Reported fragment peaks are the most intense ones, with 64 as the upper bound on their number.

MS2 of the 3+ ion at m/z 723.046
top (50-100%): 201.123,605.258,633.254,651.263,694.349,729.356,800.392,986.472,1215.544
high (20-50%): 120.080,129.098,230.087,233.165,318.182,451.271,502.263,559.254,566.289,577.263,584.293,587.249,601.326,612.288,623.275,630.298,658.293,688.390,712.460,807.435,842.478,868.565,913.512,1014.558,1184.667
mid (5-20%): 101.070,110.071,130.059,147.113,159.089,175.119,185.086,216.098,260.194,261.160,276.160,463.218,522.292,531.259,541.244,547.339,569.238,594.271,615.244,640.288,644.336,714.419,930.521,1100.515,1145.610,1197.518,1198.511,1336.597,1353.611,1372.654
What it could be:
  HAIETAAISQSQEIAEDLLK (prob. 90%)
Elemental formula: C93H155N25O34
Monoisotopic mass: 2166.1168 Da
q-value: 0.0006
Measured neutral mass: 2166.116 Da
Stretches of unproven order: H1-A7, S9-Q10, S11-Q12, E13-I14, A15-L18
Peak identities: 101.070 Q immonium | 110.071 H immonium | 147.113 y1 | 260.194 y2 | 688.390 y6 | 694.349 b7 | 807.435 b8 | 930.521 y8 | 1145.610 y10
Looks chimeric with: FLGLTAQLVPETR, charge 2, m/z 722.91; its peaks: 175.119 y1 | 261.160 b2 | 318.182 b3 | 502.263 y4 | 601.326 y5 | 714.419 y6 | 842.478 y7 | 913.512 y8 | 1014.558 y9 | 1184.667 y11

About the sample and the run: Digestion was done with trypsin.